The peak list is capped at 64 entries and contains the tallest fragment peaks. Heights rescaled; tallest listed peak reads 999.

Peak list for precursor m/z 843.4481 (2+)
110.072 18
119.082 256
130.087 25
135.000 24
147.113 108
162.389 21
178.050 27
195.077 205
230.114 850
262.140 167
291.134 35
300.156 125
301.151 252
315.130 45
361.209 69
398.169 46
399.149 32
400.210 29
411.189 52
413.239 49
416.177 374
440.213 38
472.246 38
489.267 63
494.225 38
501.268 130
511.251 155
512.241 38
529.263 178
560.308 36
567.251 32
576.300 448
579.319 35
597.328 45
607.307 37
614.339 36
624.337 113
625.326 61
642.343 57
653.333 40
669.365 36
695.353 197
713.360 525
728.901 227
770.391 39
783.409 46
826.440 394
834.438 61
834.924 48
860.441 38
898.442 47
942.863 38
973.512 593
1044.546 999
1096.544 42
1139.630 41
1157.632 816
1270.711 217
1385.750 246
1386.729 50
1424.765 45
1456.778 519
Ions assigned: 147.113 = y1 +K, 262.140 = y2 +D, 361.209 = y3 +V, 489.267 = y4 +Q, 576.300 = y5 +S, 713.360 = y6 +H, 826.440 = y7 +L, 973.512 = y8 +F, 1044.546 = y9 +A, 1157.632 = y10 +L, 579.319 = y10 2+, 1270.711 = y11 +L, 1385.750 = y12 +D, 1456.778 = y13 +A, 728.901 = y13 2+, 230.114 = b2 +TQ, 301.151 = b3 +A, 416.177 = b4 +D, 529.263 = b5 +L, 642.343 = b6 +L, 860.441 = b8 +AF, 1424.765 = b13, 770.391 = b14 2+ +D, 130.087 = y1-NH3, 472.246 = y4-NH3, 695.353 = y6-H2O, 1139.630 = y10-H2O, 398.169 = b4-H2O, 399.149 = b4-NH3, 511.251 = b5-H2O, 512.241 = b5-NH3, 624.337 = b6-H2O, 625.326 = b6-NH3, 501.268 = a5, 834.438 = p-H2O 2+, 834.924 = p-NH3 2+, 300.156 = ADL internal, 315.130 = QAD internal, 413.239 = ADLL internal, 110.072 = immonium H
Potential peptides:
- TQADLLAFLHSQVDK - high
PTMs: none | Formula: C75H120N20O24 | Calculated monoisotopic mass: 1684.8784 Da | Mass error: +1.9 ppm | Matched intensity: 88% | Precursor neutral mass: 1684.882 Da

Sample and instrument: Origin (species): Homo sapiens. enzyme=trypsin. Fragmentation = HCD.